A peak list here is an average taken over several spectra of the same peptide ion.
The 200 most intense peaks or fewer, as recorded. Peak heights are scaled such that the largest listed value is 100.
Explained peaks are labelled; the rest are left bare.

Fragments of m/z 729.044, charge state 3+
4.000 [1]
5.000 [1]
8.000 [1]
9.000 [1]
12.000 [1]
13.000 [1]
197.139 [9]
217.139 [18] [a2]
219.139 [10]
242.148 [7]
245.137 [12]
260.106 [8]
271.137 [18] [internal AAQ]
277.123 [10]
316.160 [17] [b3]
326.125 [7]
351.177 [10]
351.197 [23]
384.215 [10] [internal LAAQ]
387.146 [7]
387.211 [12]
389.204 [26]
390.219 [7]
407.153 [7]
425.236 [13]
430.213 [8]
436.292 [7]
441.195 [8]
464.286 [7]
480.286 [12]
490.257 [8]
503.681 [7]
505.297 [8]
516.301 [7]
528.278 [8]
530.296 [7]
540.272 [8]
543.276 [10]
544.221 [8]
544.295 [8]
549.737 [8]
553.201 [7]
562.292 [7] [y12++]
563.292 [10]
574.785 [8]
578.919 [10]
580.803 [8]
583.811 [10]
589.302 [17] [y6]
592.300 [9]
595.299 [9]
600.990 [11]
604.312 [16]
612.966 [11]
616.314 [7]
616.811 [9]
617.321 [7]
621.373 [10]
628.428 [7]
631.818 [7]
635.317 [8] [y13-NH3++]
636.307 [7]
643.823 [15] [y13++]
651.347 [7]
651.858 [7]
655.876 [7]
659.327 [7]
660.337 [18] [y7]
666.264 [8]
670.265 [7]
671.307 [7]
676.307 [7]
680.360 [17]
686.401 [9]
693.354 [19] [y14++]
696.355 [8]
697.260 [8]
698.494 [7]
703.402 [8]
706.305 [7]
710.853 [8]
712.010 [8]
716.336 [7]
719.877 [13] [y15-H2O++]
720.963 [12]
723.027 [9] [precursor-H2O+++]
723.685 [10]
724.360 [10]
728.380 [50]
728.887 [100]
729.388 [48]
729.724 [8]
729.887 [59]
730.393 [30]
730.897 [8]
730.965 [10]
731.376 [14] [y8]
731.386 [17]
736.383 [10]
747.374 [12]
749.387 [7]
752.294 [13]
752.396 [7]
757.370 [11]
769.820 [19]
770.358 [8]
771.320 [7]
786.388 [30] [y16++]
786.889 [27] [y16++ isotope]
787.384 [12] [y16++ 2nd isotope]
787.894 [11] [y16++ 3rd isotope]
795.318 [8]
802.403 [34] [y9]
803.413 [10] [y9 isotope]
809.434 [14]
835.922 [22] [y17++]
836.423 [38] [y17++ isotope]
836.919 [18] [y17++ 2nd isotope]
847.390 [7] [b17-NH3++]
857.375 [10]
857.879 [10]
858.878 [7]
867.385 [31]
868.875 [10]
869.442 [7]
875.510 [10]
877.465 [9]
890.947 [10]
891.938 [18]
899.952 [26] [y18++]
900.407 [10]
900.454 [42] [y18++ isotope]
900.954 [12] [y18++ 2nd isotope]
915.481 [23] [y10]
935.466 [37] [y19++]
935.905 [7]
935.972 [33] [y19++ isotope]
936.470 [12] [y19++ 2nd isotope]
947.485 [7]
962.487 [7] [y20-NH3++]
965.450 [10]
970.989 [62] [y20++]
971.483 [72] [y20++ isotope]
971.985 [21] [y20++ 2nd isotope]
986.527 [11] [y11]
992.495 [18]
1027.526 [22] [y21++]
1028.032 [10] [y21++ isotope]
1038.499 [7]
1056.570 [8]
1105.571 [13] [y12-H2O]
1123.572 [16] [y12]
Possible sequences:
* MLAAQVDAVYHAIAAANSAAAR: very strong, 99%
Modified residues: none
Monoisotopic mass: 2184.1110 Da
Explained intensity: 39%
Residues the ladder does not order: D7-A8, N17-R22

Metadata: Sample: Zea mays. Fragmented using CID.